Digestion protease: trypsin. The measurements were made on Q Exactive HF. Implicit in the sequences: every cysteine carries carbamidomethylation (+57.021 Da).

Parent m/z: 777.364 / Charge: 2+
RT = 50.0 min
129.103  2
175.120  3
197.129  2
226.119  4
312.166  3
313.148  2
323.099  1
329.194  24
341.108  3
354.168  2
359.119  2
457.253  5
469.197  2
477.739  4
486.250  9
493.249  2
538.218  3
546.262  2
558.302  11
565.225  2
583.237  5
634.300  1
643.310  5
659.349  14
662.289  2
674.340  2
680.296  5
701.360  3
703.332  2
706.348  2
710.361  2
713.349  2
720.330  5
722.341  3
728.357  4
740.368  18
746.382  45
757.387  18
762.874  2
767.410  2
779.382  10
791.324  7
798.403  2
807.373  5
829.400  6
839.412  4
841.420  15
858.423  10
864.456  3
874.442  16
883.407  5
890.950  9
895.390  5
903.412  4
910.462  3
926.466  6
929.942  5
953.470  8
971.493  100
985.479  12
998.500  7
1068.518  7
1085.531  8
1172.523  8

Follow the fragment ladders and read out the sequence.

At charge 2+, a precursor m/z of 777.364 gives a neutral mass of 1552.713 Da.

With water plus a proton (19.018) as the starting point, the y ladder from the C-terminus reads:
y1 175.120: +156.102 = R
y3 329.194: +154.074 = perhaps G + P (order unknown)
y4 457.253: +128.059 = Q
y5 558.302: +101.049 = T
y6 659.349: +101.047 = T
y7 746.382: +87.033 = S
y8 874.442: +128.060 = Q
y9 971.493: +97.051 = P
y10 1085.531: +114.038 = N
Step from the last y ion to MH+: 468.19 = a gap that this step does not resolve

Start at 1.007 (a proton) and follow the b series from the N-terminus:
b? 354.168: +353.161 = a gap that this step does not resolve
b? 469.197: +115.029 = D
b? 583.237: +114.040 = N
b? 680.296: +97.059 = P
b? 895.390: +215.094 = perhaps N + T, or Q + S (order unknown)

Reading, N- to C-terminus: (353.161 Da)DNPQSTTQ(154.074 Da)R (unresolved stretches are given as masses).

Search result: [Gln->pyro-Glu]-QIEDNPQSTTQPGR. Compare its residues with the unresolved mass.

The gap of 353.161 is [Gln->pyro-Glu]-QIE, calculated 353.159.
The gap of 154.074 is PG, calculated 154.074.
Calculated mass 1552.712 Da; observed 1552.713 Da.

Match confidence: 99%
Explained peaks: 175.120 = y1 | 197.129 = a2 | 226.119 = internal-PQ | 312.166 = y3-17 | 329.194 = y3 | 341.108 = internal-EDN-18 | 354.168 = b3 | 359.119 = internal-EDN | 457.253 = y4 | 469.197 = b4 | 477.739 = y9-17^2 | 486.250 = y9^2 | 558.302 = y5 | 565.225 = b5-18 | 583.237 = b5 | 643.310 = internal-PQSTTQ | 659.349 = y6 | 680.296 = b6 | 746.382 = y7 | 791.324 = b7-17 | 874.442 = y8 | 895.390 = b8 | 971.493 = y9 | 1068.518 = y10-17 | 1085.531 = y10